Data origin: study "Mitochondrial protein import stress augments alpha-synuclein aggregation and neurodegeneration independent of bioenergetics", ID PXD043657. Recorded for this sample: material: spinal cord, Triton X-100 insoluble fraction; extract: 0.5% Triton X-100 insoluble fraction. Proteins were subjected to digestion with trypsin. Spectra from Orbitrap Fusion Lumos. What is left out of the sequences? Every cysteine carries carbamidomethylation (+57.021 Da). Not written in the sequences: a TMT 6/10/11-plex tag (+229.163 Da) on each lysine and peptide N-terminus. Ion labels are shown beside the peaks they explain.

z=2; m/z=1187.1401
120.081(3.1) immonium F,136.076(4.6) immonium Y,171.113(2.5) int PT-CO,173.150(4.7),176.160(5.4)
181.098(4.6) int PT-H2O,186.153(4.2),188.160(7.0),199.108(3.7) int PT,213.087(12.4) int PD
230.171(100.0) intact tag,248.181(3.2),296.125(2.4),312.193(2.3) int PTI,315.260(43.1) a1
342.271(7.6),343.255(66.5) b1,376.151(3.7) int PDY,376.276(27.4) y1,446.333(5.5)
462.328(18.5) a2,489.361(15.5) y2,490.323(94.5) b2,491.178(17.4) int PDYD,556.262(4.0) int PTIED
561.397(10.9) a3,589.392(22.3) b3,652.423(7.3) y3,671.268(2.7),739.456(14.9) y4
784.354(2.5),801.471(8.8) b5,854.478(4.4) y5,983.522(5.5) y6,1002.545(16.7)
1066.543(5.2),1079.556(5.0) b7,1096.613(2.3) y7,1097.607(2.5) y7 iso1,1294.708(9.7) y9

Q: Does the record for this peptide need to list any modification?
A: No.

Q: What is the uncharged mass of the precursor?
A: The calculation (m/z − 1.00728) × 2 returns 2372.266 Da.

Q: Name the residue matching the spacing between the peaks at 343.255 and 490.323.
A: Here the gap is 147.068, a match for phenylalanine (F) with its residue mass of 147.068.

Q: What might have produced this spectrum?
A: IFVPDYDPTIEDSYLK, 0.99

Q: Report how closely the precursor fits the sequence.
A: Expected m/z 1187.1351; deviation +4.2 ppm.

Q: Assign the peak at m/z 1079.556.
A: m/z 1079.556 is labelled b7, which refers to the first 7 residues (IFVPDYD), charge 1+.